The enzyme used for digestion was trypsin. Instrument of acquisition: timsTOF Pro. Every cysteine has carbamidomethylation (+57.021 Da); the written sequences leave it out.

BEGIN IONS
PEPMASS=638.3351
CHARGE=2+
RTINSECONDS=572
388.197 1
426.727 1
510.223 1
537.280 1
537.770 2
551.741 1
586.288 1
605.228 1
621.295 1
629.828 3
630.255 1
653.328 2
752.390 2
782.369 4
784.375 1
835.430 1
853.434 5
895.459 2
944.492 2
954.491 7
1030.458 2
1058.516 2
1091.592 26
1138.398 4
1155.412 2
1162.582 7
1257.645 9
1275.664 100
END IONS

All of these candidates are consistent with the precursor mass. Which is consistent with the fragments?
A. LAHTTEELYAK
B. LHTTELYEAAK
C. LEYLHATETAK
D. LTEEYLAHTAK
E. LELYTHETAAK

Answer: A
Matched ions (b and y): 8 for A, 2 for B, 2 for C, 2 for D and 2 for E.

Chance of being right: 99%
Matched peaks: y9-H2O 2+ at 537.28 | y9-NH3 2+ at 537.77 | parent-NH3 2+ at 629.83 | b6 at 653.33 | y6 at 752.39 | b7 at 782.37 | y7-H2O at 835.43 | y7 at 853.43 | b8 at 895.46 | y8 at 954.49 | b9 at 1058.52 | y10 at 1162.58 | parent at 1275.66